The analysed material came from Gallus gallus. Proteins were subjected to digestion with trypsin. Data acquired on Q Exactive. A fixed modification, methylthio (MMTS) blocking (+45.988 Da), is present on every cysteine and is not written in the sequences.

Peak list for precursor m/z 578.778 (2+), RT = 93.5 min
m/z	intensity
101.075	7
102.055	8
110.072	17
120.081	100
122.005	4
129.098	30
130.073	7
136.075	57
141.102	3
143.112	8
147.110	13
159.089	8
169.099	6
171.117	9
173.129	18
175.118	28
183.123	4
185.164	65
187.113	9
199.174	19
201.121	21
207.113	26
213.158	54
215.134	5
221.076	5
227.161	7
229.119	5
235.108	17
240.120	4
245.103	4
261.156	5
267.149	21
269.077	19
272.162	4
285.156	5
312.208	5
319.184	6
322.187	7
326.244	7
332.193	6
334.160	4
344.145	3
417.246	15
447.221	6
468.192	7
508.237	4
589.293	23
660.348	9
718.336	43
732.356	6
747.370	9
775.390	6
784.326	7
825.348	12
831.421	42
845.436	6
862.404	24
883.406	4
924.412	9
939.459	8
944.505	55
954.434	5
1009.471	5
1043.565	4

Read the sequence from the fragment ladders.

A neutral mass of 1155.541 Da follows from the precursor at m/z 578.778 with charge 2+.

Beginning at water plus a proton (19.018), read the y ions from the C-terminus:
y1 147.110: +128.092 = K
y2 261.156: +114.046 = N
y3 332.193: +71.037 = A
y4 447.221: +115.028 = D
y ion 862.404: +415.183 = a stretch of undetermined residues
y ion 1009.471: +147.067 = F
How far from the last y ion to MH+? 147.08 = F

Combined: FF[415.183 Da]DANK. These steps give only the mass of each gap.

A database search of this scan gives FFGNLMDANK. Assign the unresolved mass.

- GNLM: calculated 415.189, observed 415.183
Its calculated mass is 1155.538 Da, and the precursor gives 1155.541.

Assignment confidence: 99%
Ions assigned:
* 120.08 = immonium F
* 147.11 = y1
* 261.16 = y2
* 267.15 = a2
* 285.16 = internal GNL
* 332.19 = y3
* 334.16 = b3-H2O
* 447.22 = y4
* 825.35 = b7
* 862.40 = y8
* 1009.47 = y9